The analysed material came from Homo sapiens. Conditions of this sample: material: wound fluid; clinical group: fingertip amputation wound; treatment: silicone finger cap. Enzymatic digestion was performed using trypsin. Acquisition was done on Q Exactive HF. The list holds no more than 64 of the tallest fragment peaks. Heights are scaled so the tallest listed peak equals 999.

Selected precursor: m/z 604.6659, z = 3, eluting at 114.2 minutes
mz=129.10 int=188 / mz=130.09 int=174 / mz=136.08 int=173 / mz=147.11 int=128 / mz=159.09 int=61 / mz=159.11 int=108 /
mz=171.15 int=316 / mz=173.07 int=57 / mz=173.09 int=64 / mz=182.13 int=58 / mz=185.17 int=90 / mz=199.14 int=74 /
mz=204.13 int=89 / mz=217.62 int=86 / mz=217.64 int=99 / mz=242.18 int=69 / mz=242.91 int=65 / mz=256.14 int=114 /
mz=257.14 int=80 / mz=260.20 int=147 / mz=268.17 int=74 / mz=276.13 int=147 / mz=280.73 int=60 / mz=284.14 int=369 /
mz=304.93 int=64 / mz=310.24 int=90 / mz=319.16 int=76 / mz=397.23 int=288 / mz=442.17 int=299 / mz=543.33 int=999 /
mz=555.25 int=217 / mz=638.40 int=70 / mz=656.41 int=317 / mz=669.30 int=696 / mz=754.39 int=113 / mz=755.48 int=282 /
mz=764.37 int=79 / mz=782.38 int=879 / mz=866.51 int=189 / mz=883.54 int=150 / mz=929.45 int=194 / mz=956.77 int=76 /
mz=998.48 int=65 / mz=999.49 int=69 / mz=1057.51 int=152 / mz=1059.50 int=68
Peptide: [Acetyl]-DFHINLFQVLPWLK - 85%
Molecular formula: C90H130N20O20 | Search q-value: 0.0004 | Protein match: Complement factor B (CFB, P00751) | Protein's organism: Homo sapiens | Precursor neutral mass: 1810.976 Da | Stretches of unproven order: D1-H3, P11-W12
Fragment annotation:
mz=129.10 int=188 y1-H2O / mz=130.09 int=174 y1-NH3 / mz=136.08 int=173 unknown / mz=147.11 int=128 y1 / mz=159.09 int=61 W immonium / mz=159.11 int=108 unknown /
mz=171.15 int=316 unknown / mz=173.07 int=57 unknown / mz=173.09 int=64 unknown / mz=182.13 int=58 unknown / mz=185.17 int=90 unknown / mz=199.14 int=74 unknown /
mz=204.13 int=89 unknown / mz=217.62 int=86 unknown / mz=217.64 int=99 unknown / mz=242.18 int=69 y2-H2O / mz=242.91 int=65 unknown / mz=256.14 int=114 internal-PW-CO /
mz=257.14 int=80 unknown / mz=260.20 int=147 y2 / mz=268.17 int=74 unknown / mz=276.13 int=147 internal-FQ / mz=280.73 int=60 unknown / mz=284.14 int=369 internal-PW /
mz=304.93 int=64 unknown / mz=310.24 int=90 unknown / mz=319.16 int=76 unknown / mz=397.23 int=288 internal-LPW / mz=442.17 int=299 b3 / mz=543.33 int=999 y4 /
mz=555.25 int=217 b4 / mz=638.40 int=70 unknown / mz=656.41 int=317 y5 / mz=669.30 int=696 b5 / mz=754.39 int=113 a6 / mz=755.48 int=282 y6 /
mz=764.37 int=79 b6-H2O / mz=782.38 int=879 b6 / mz=866.51 int=189 y7-NH3 / mz=883.54 int=150 y7 / mz=929.45 int=194 b7 / mz=956.77 int=76 unknown /
mz=998.48 int=65 unknown / mz=999.49 int=69 unknown / mz=1057.51 int=152 b8 / mz=1059.50 int=68 unknown